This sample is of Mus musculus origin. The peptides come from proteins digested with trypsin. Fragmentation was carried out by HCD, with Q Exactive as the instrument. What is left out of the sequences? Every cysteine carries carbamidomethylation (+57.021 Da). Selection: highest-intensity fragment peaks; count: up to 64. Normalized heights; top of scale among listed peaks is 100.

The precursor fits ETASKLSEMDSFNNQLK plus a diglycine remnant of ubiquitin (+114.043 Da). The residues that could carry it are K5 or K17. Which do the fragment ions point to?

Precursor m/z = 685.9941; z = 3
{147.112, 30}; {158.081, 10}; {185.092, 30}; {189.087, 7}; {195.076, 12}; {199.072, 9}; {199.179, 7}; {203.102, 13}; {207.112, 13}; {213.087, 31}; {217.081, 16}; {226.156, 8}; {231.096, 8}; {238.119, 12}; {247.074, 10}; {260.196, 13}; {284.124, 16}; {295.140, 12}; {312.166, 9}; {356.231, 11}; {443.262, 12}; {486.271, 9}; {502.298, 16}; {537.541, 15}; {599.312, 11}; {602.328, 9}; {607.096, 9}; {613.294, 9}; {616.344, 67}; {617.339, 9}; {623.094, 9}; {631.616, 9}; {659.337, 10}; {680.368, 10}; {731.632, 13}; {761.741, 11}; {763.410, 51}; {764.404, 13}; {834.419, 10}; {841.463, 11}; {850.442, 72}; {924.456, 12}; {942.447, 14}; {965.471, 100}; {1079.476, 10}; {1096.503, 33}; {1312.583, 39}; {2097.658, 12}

With the modification on K5 there is a fit to y6 at 763.410, y7 at 850.442 and y8 at 965.471; with it on K17 there is not. The answer is K5, corresponding to ETASK(gg)LSEMDSFNNQLK.

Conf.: 99%
Labelled peaks:
y1	147.112
y2	260.196
y4	502.298
y5	616.344
y6	763.410
y7	850.442
y8	965.471
y9	1096.503
y11	1312.583
y13++	834.419
b2	231.096
y5-NH3	599.312
y9-NH3	1079.476
b2-H2O	213.087
b3-H2O	284.124
b5-H2O	613.294
b8-H2O	942.447
a2	203.102
internal SE-CO	189.087
internal SE-H2O	199.072
internal SE	217.081
internal MD	247.074
internal K(gg)L	356.231
internal SK(gg)L	443.262